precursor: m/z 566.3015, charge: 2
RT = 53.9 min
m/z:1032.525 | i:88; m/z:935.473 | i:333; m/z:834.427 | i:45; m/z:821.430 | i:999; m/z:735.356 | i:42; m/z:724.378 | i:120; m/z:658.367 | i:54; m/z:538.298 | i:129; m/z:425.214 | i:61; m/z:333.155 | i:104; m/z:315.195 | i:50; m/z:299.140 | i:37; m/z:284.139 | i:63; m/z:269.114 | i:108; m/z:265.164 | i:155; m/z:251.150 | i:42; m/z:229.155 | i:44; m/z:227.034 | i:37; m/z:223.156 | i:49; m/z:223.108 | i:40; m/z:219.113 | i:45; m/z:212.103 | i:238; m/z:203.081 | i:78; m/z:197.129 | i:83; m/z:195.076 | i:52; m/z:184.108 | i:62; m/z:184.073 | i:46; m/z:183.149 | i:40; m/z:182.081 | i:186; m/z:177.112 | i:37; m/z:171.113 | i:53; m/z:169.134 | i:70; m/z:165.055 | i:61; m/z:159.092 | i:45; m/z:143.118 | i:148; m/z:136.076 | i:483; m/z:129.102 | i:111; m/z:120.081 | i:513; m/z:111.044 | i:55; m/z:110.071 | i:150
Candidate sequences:
1. VPNPWIRSY (99%)
Modifications: none
Calculated mass: 1130.5873 Da
Error: +1.0 ppm
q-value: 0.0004
Protein match: Pseudokinase FAM20A (FAM20A, Q96MK3)
Position in protein: 355-363
Measured neutral mass: 1130.588 Da
Interpreted peaks: immonium Y (136.076) | immonium W (159.092) | a2 (169.134) | y1 (182.081) | int PN-CO (184.108) | b2 (197.129) | int PN (212.103) | y2 (269.114) | int PW (284.139) | y3 (425.214) | y4 (538.298) | y5 (724.378) | y6 (821.430) | y7 (935.473) | y8 (1032.525)

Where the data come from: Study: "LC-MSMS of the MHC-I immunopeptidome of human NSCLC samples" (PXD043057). The material is from Homo sapiens. Recorded for this sample: material: lung tumor tissue; clinical group: non-small cell lung carcinoma; extract: MHC class I immunoprecipitation (W6/32), eluted peptides. Sample preparation did not include digestion with a protease. Data acquired on orbitrap.